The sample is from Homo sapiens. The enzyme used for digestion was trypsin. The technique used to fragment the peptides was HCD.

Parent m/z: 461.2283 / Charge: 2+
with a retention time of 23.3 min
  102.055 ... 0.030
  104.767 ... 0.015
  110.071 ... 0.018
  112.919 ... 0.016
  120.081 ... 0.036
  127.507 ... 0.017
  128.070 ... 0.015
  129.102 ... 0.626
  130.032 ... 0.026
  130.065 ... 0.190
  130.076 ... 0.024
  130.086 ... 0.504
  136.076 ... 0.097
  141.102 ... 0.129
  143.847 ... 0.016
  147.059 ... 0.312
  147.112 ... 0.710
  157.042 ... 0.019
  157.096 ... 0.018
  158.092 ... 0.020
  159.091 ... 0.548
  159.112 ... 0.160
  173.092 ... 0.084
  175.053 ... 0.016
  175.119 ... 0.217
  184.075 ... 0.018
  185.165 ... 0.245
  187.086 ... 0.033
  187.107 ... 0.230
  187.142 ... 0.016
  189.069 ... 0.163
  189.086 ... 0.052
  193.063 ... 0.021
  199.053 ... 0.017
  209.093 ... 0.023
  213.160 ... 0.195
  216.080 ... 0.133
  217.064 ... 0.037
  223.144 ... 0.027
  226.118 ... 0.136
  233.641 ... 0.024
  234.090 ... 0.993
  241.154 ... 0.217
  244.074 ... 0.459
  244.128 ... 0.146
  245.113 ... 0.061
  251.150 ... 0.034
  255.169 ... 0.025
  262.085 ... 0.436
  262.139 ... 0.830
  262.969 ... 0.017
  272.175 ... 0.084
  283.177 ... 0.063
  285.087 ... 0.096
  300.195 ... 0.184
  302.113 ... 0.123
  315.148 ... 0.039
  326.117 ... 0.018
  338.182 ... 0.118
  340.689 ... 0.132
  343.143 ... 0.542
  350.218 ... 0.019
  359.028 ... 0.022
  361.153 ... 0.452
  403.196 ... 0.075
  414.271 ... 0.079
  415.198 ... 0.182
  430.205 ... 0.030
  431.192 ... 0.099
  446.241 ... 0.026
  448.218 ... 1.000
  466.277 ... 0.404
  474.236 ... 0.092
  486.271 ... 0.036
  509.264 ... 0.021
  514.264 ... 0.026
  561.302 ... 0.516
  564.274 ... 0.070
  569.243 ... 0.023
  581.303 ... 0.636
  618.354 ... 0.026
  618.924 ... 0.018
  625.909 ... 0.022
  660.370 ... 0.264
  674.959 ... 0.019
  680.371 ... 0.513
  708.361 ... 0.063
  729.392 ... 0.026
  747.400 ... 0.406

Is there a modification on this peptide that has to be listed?
Yes, specifically carbamylation on the N-terminus.

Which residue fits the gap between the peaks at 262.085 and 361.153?
The gap is 99.068, which matches valine (V), residue mass 99.068.

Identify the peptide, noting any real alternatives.
1) (carb)-MSVIWDK [high, 99%]

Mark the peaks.
  129.102 y1-H2O
  130.086 y1-NH3
  147.059 a1
  147.112 y1
  159.091 immonium W
  159.112 int(SV-CO)
  175.053 b1
  185.165 int(VI-CO)
  187.107 int(SV)
  213.160 int(VI)
  234.090 a2
  244.074 b2-H2O
  244.128 y2-H2O
  245.113 y2-NH3
  262.085 b2
  262.139 y2
  302.113 int(WD)
  343.143 b3-H2O
  361.153 b3
  415.198 int(IWD)
  430.205 y3-H2O
  431.192 y3-NH3
  446.241 a4
  448.218 y3
  474.236 b4
  486.271 int(SVIW)
  514.264 int(VIWD)
  561.302 y4
  660.370 y5
  729.392 y6-H2O
  747.400 y6

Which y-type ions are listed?
y1, y2, y3, y4, y5 and y6.

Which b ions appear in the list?
b1, b2, b3 and b4.

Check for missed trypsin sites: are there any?
Zero missed sites.

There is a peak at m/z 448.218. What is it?
The peak at m/z 448.218 belongs to y3, i.e. the last 3 residues (WDK), charge 1+.